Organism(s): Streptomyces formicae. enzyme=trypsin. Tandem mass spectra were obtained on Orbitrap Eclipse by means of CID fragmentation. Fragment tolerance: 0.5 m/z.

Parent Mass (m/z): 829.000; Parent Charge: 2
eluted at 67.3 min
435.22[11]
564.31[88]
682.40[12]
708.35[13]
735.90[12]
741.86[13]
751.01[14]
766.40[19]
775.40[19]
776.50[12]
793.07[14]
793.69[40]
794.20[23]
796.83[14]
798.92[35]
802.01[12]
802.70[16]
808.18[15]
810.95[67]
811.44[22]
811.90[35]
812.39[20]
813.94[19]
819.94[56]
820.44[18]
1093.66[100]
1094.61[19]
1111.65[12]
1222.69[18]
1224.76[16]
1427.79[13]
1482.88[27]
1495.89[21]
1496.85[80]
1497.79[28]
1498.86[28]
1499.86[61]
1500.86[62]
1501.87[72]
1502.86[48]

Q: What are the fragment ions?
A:
435.22: y3
564.31: y4
819.94: p-H2O 2+
1093.66: b4
1094.61: b4 M+1
1111.65: y6
1222.69: b5
1224.76: y7
1482.88: b7

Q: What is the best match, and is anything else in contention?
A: [TMTpro]-QIK[TMTpro]DEIFR
Probability: 99%

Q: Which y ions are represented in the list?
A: y3, y4, y6 and y7.